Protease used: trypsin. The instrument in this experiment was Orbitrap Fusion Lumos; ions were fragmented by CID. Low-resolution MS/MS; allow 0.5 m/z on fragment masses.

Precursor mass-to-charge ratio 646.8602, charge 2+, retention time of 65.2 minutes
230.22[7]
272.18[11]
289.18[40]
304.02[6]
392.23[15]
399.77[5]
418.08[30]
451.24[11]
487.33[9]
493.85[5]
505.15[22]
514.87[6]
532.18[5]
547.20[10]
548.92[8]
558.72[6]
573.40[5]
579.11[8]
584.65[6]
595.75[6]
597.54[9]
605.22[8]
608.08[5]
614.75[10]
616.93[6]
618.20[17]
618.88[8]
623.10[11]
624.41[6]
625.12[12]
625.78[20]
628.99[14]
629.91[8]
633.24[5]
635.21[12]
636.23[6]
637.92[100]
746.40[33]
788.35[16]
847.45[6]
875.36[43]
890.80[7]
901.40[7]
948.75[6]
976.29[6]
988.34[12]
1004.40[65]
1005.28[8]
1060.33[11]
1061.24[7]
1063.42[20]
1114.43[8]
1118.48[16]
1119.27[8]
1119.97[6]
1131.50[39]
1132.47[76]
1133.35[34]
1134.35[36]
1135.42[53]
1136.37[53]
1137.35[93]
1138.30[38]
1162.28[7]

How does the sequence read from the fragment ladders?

The uncharged mass of the precursor at m/z 646.8602 (2+) is 1291.706 Da.

y series, read from the C-terminus, beginning at water plus a proton (19.018):
y2 289.18: +270.16 = a gap (could be N + R, in either order)
y3 418.08: +128.90 = E
y4 547.20: +129.12 = E
y6 788.35: +241.15 = a gap (could be L/I + Q, in either order)
y7 901.40: +113.05 = L/I
Taking the last y ion from MH+ leaves 391.31 = S with the terminal +304.21

The b ions, taken from the N-terminus, build up from a proton (1.007):
b1 392.23: +391.22 = S with the terminal +304.21
b2 505.15: +112.92 = L/I
b3 618.20: +113.05 = L/I
b4 746.40: +128.20 = Q
b5 875.36: +128.96 = E
b6 1004.40: +129.04 = E
b7 1118.48: +114.08 = N
MH+ - H2O - last b ion: 156.22 = R

The matched peptide is (tmtpro)-SILQEENR, calculated mass 1291.706 Da. Caveat: nothing in these steps tells L from I.

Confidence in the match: 0.99
What each peak is: y2 at 289.18, b1 at 392.23, y3 at 418.08, y7++ at 451.24, b2-H2O at 487.33, b2 at 505.15, y4 at 547.20, b3 at 618.20, p-H2O++ at 637.92, b4 at 746.40, y6 at 788.35, a5 at 847.45, b5 at 875.36, y7 at 901.40, b6 at 1004.40, b6 iso1 at 1005.28, b7 at 1118.48